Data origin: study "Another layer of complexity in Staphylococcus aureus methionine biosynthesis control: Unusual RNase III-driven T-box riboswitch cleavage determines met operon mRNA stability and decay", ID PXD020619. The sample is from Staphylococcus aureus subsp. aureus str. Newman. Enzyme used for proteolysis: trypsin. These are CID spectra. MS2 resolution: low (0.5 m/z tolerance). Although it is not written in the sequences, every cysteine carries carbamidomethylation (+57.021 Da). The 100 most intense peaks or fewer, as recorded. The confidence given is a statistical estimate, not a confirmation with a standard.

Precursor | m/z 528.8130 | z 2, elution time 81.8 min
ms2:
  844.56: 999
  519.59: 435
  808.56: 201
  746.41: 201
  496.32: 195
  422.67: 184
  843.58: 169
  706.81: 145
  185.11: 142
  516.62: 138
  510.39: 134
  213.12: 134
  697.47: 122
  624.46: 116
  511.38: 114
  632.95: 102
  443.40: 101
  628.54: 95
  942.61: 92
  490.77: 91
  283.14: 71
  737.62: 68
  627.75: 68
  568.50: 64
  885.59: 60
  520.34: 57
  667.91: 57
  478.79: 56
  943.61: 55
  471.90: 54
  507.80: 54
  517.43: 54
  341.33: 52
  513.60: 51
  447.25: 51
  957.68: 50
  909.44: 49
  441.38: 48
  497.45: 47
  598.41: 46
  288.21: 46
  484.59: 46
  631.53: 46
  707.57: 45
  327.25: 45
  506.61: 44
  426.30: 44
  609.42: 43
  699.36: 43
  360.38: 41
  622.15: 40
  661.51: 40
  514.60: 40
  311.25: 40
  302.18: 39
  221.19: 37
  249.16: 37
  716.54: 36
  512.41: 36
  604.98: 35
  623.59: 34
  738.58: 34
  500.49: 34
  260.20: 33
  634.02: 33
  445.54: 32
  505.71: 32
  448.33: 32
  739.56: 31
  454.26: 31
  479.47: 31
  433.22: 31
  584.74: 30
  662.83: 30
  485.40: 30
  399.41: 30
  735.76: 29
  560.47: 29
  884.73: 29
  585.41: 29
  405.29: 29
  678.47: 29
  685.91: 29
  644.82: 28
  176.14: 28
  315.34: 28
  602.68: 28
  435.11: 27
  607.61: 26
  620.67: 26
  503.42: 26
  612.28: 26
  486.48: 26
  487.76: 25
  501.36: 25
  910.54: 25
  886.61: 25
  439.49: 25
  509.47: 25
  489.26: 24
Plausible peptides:
#1 VLFENISVK[+8.0142] - 0.99
Modifications: a heavy SILAC label on K9 | Elemental formula: C43[13C]6H81N9[15N]2O14 | Monoisotopic mass: 1055.6106 Da | Mass error: +0.8 ppm | Explained intensity: 33% | Backbone bonds with an ion: 5 of 8 | Organism: Staphylococcus aureus | Neutral mass: 1055.611 Da | Stretches of unproven order: N5-I6, S7-K9
Labelled peaks: 341.33 = y3; 568.50 = y5; 697.47 = y6; 844.56 = y7; 422.67 = y7(2+); 957.68 = y8; 213.12 = b2; 360.38 = b3; 489.26 = b4; 716.54 = b6; 585.41 = b5-H2O; 185.11 = a2; 519.59 = precursor-H2O(2+)